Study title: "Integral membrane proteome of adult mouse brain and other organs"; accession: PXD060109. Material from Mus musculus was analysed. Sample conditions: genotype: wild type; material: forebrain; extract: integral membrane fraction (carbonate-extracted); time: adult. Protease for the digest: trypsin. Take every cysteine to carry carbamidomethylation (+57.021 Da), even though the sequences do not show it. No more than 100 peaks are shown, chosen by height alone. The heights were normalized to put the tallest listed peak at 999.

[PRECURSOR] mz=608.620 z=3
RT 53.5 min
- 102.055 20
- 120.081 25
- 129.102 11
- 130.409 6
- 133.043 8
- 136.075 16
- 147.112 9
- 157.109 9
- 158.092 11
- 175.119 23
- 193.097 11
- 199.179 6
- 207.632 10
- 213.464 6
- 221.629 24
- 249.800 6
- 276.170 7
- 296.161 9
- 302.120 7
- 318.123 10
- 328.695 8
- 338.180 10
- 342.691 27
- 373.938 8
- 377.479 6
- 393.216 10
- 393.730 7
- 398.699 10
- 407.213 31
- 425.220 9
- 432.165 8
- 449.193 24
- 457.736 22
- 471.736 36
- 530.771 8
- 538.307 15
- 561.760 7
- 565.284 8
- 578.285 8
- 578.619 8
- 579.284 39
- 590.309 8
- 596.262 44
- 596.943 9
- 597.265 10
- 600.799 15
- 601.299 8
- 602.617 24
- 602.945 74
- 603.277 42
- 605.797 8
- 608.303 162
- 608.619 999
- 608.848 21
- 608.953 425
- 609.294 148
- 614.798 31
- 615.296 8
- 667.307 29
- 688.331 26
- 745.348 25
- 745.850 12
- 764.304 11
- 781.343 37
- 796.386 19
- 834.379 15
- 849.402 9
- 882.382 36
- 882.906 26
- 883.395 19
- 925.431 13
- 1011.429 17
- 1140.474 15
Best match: RRELEEETNAFNCR (confidence 99%)
Modified residues: only the fixed ones
Elemental formula: C73H118N26O27S
Cleavages seen: 12 of 13
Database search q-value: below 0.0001
Protein's organism: Mus musculus
Measured neutral mass: 1822.838 Da
Residues whose order the peaks leave open: L4-E5
Ion assignments:
102.055 immonium E
120.081 immonium F
133.043 immonium C(cam)
157.109 b2²⁺
158.092 y1-NH3
175.119 y1
221.629 b3²⁺
318.123 y2-NH3
342.691 b5²⁺
398.699 b6-NH3²⁺
407.213 b6²⁺
425.220 b3-NH3
432.165 y3-NH3
449.193 y3
471.736 b7²⁺
538.307 b4-NH3
579.284 b9²⁺
596.262 y4
597.265 y4+i
602.617 prec-H2O³⁺
602.945 prec-NH3³⁺
603.277 prec-NH3³⁺+i
605.797 b10-H2O²⁺
608.619 prec³⁺
608.953 prec³⁺+i
614.798 b10²⁺
615.296 b10²⁺+i
667.307 y5
688.331 b11²⁺
745.348 b12²⁺
745.850 b12²⁺+i
764.304 y6-NH3
781.343 y6
796.386 b6-NH3
834.379 y13²⁺
882.382 y7
925.431 b7-NH3
1011.429 y8
1140.474 y9